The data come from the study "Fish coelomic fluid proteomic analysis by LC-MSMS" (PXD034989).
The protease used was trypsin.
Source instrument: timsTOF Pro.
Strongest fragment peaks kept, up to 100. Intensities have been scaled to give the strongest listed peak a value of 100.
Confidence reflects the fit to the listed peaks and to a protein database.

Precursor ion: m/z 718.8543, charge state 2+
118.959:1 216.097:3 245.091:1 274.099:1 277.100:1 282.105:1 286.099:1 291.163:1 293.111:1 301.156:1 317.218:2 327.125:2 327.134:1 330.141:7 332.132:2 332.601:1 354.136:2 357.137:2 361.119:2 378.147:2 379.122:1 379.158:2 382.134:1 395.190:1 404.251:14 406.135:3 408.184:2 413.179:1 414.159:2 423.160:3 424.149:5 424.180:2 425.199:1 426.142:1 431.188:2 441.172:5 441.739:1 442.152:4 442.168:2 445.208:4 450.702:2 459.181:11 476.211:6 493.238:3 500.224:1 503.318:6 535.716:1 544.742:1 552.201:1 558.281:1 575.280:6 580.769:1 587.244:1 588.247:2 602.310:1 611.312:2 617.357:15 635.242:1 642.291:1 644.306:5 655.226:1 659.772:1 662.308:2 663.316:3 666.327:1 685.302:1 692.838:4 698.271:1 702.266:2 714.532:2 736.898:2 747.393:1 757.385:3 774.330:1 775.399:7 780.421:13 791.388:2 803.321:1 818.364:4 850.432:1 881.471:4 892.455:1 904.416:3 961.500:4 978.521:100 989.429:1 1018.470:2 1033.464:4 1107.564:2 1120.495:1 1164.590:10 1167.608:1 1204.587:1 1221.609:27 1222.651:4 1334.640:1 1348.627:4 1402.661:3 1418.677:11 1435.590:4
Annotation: 317.22 is y3, 404.25 is y4, 503.32 is y5, 617.36 is y6, 780.42 is y7, 881.47 is y8, 978.52 is y9, 1107.56 is y10, 1164.59 is y11, 1221.61 is y12, 611.31 is y12++, 216.10 is b2, 330.14 is b4, 459.18 is b5, 1033.46 is b10, 1120.50 is b11, 961.50 is y9-NH3, 1204.59 is y12-NH3, 602.31 is y12-H2O++, 666.33 is y13-H2O++, 441.17 is b5-H2O, 442.15 is b5-NH3, 803.32 is b8-NH3, 431.19 is a5, 379.16 is internal-TYN, 476.21 is internal-PTYN, 575.28 is internal-PTYNV
Assignment: SQGGEPTYNVSIGK
Est. probability: 99%
Share of listed intensity explained: 63%; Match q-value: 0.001; Measured neutral mass: 1435.694 Da; Residues whose order the peaks leave open: S1-Q2, I12-K14